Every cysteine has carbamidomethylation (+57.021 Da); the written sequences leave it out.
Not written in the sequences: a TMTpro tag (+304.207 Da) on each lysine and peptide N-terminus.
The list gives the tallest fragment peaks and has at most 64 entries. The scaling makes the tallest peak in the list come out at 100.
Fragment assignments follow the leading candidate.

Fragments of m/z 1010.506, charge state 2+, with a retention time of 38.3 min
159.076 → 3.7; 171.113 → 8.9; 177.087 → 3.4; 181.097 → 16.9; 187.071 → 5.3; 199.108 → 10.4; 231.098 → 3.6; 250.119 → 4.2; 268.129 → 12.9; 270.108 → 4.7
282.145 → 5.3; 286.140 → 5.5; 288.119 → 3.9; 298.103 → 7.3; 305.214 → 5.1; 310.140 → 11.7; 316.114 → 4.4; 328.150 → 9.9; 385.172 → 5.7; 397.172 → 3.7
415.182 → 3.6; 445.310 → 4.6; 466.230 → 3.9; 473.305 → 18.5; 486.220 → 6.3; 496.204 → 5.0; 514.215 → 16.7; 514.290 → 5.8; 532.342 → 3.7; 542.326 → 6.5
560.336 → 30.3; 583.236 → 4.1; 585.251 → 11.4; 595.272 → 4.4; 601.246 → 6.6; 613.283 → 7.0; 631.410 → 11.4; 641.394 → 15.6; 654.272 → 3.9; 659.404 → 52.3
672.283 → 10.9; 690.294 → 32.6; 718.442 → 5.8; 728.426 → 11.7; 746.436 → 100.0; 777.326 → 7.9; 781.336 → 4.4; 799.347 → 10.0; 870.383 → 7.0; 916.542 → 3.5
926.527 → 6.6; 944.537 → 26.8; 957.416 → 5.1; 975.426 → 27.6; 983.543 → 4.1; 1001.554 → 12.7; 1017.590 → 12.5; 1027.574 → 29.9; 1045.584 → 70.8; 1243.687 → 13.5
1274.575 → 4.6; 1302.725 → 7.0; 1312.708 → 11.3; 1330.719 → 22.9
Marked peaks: 746.44 -> b(5) | 1045.58 -> b(8) | 659.40 -> b(4) | 690.29 -> y(7) | 560.34 -> b(3) | 1027.57 -> b(8)-H2O | 975.43 -> y(10) | 944.54 -> b(7) | 1330.72 -> b(11) | 473.31 -> b(2) | 181.10 -> int. PT-H2O | 514.22 -> int. PTEGE | 641.39 -> b(4)-H2O | 1243.69 -> b(10) | 268.13 -> int. SPT-H2O | 1017.59 -> a(8) | 310.14 -> int. PTE-H2O | 728.43 -> b(5)-H2O | 585.25 -> int. PTEGEA | 631.41 -> a(4) | 1312.71 -> b(11)-H2O | 672.28 -> y(7)-H2O | 199.11 -> int. PT | 328.15 -> int. PTE | 171.11 -> int. PT-CO | 777.33 -> y(8) | 298.10 -> int. EGE-H2O | 1302.73 -> a(11) | 613.28 -> int. PTSPTE | 926.53 -> b(7)-H2O | 542.33 -> b(3)-H2O | 718.44 -> a(5) | 385.17 -> int. PTEG | 286.14 -> int. SPT | 187.07 -> int. EG | 305.21 -> whole tag | 957.42 -> y(10)-H2O | 1274.58 -> y(13) | 445.31 -> a(2) | 316.11 -> int. EGE | 288.12 -> y(3)-H2O | 532.34 -> a(3) | 159.08 -> y(2)-H2O | 231.10 -> int. TE | 415.18 -> int. SPTE | 916.54 -> a(7) | 177.09 -> y(2)
Suggested sequence: PASVSPTTPTSPTEGEAS (prob. 99%)
Modifications: only the fixed ones; Formula: C79[13C]7H139N19[15N]2O34; Theoretical neutral mass: 2018.9969 Da; Backbone bonds with an ion: 9 of 17; Source protein: Cytoplasmic dynein 1 light intermediate chain 1 (Dync1li1, Q8R1Q8); Taxon: Mus musculus; Order not fixed by the main ion series: P1-A2, P6-T7, P9-T10, P12-E16, A17-S18

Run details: The sample was prepared from Mus musculus. Sample details: extract: streptavidin-enriched biotinylated proteins; fraction: fraction 3. The sample was digested using trypsin. Fragmentation technique: HCD.